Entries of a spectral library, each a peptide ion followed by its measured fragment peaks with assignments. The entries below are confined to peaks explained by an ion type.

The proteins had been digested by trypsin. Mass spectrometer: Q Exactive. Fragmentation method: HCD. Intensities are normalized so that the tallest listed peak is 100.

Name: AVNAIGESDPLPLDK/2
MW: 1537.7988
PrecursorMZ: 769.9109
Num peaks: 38
129.103 9 y1-18
130.087 4 y1-17
143.118 22 a2
147.113 9 y1
157.134 4 internal-AI-28
158.093 13 internal-NA-28
171.113 22 b2
183.149 9 internal-PL-28
185.129 5 internal-AI
186.088 19 internal-NA
187.072 4 internal-GE
211.144 8 internal-PL
214.119 3 internal-VN
242.150 2 internal-AIG
244.130 4 y2-18
262.140 22 y2
285.156 58 b3
299.172 13 internal-NAI
326.171 19 internal-DPL
328.198 12 a4
339.166 3 b4-17
356.193 43 b4
375.224 5 y3
389.131 2 internal-GESD
454.266 8 y4-18
469.277 3 b5
472.277 100 y4
536.309 6 internal-PLPLD
585.361 3 y5
682.414 44 y6
797.443 3 y7
884.472 6 y8
1013.515 2 y9
1052.525 2 y10-18
1053.518 2 y10-17
1070.537 33 y10
1183.621 9 y11
1254.657 3 y12
Estimated probability: 99%

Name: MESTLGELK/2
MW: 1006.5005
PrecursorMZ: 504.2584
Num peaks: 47
74.061 4 imm. T
84.045 3 imm. E-18
84.081 8 imm. K-17
86.097 20 imm. L/I
102.056 7 imm. E
104.053 100 imm. M
129.103 12 y1-18
130.086 7 y1-17
147.113 18 y1
159.077 2 internal-GE-28
171.077 2 internal-ST-18
171.113 2 internal-LG
187.071 5 internal-GE
187.144 3 internal-TL-28
189.087 4 internal-ST
197.129 1 internal-TL-18
199.071 2 internal-ES-18
215.139 5 internal-TL
217.082 2 internal-ES
233.096 56 a2
242.187 3 y2-18
243.080 1 b2-18
243.134 2 internal-EL
260.197 30 y2
261.091 24 b2
272.160 3 internal-TLG
284.161 6 internal-STL-18
300.120 4 internal-EST-18
300.156 15 internal-LGE
302.171 2 internal-STL
318.130 3 internal-EST
330.111 2 b3-18
348.123 2 b3
359.193 4 internal-STLG
371.230 7 y3-18
389.240 2 y3
401.202 2 internal-TLGE
413.241 2 internal-LGEL
431.160 1 b4-18
446.261 22 y4
559.345 13 y5
642.381 2 y6-18
660.394 8 y6
729.412 3 y7-18
747.425 30 y7
858.456 4 y8-18
876.467 10 y8
Estimated probability: 99%

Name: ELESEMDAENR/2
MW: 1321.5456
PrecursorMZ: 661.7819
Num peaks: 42
102.056 51 a1
104.053 5 imm. M
112.087 5 imm. R-17
158.092 4 y1-17
159.077 6 internal-DA-28
175.119 21 y1
187.072 2 internal-DA
189.088 9 internal-ES-28
199.072 29 internal-ES-18
201.087 4 internal-AE
215.139 100 a2
216.098 3 internal-EN-28
217.082 16 internal-ES
225.124 34 b2-18
243.134 25 b2
244.093 3 internal-EN
247.075 5 internal-MD
272.136 14 y2-17
289.162 34 y2
315.130 2 internal-AEN
328.115 9 internal-ESE-18
346.126 2 internal-ESE
354.166 8 b3-18
372.177 4 b3
400.193 2 y3-18
401.178 3 y3-17
418.205 11 y3
441.199 5 b4-18
472.216 2 y4-17
489.242 69 y4
586.258 2 y5-18
587.244 4 y5-17
604.269 47 y5
718.282 4 y6-17
735.309 61 y6
846.341 6 y7-18
864.352 23 y7
933.375 3 y8-18
934.358 2 y8-17
951.384 70 y8
1062.416 11 y9-18
1080.427 40 y9
Estimated probability: 99%